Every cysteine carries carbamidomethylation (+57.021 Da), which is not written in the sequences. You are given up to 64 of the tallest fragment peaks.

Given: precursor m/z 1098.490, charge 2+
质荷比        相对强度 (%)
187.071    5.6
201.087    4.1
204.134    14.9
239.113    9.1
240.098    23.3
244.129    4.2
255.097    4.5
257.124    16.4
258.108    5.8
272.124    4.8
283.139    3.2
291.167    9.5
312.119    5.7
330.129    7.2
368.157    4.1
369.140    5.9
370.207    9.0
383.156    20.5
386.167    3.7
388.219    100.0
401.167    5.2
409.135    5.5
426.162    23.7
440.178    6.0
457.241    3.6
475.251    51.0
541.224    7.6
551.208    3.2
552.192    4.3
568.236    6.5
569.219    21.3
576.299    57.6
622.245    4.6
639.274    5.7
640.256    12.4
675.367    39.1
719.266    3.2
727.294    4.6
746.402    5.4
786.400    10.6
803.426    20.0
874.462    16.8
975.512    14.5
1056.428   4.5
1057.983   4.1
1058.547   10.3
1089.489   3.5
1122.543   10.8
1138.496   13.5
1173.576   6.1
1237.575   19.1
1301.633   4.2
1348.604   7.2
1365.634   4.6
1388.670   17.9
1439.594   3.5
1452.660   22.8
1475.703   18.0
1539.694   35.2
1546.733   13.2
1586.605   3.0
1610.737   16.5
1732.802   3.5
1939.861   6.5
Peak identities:
y2	204.134
y3	291.167
y4	388.219
y5	475.251
y6	576.299
y7	675.367
y8	803.426
y9	874.462
y10	975.512
y11	1122.543
y12	1237.575
y13	1365.634
y14	1452.660
y15	1539.694
y16	1610.737
y19	1939.861
b2	257.124
b3	386.167
y4-H2O	370.207
y5-H2O	457.241
y8-NH3	786.400
y11-CH4SO	1058.547
y12-CH4SO	1173.576
y13-CH4SO	1301.633
y13-NH3	1348.604
y14-CH4SO	1388.670
y15-CH4SO	1475.703
y16-CH4SO	1546.733
b2-H2O	239.113
b2-NH3	240.098
b3-H2O	368.157
b3-NH3	369.140
b4-NH3	426.162
b5-H2O	568.236
b5-NH3	569.219
b6-H2O	639.274
b6-NH3	640.256
b7-NH3	727.294
b10-H2O	1056.428
precursor-H2O²⁺	1089.489
internal EG	187.071
internal GE(+14.02)	201.087
internal QE	258.108
internal GE(+14.02)A	272.124
internal EGE(+14.02)-H2O	312.119
internal EGE(+14.02)	330.129
internal EGE(+14.02)A	401.167
Peptide candidates:
1. QQEGE(+14.02)ASSQDM(+15.99)TAQVTSPSGK | 85%
Modifications: methylation on E5 and oxidation on M11
Calculated mass: 2194.9648 Da
Cleavages seen: 17 of 20
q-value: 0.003
Precursor neutral mass: 2194.965 Da
Residues whose order the peaks leave open: G4-E5, G20-K21

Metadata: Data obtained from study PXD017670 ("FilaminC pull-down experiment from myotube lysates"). Organisms in this study: Homo sapiens and Mus musculus. Pull-down study testing whether FILIP1 and other myotube proteins bind differently to two filamin C (FLNc) fragments. His-tagged FLNc domains 1-3 and domains 18-21 on Ni-NTA beads were used as bait in lysates of differentiated mouse C2 myotubes, with empty beads as control; one gel band per lane was analysed. Recorded for this sample: strain: C2 myotubes; material: myotube lysate pull-down eluate (gel band). Digestion was done with trypsin. The experiment used Q Exactive as its mass spectrometer. The peak lists were processed by MaxQuant, which moves fragments of known charge to their 1+ m/z.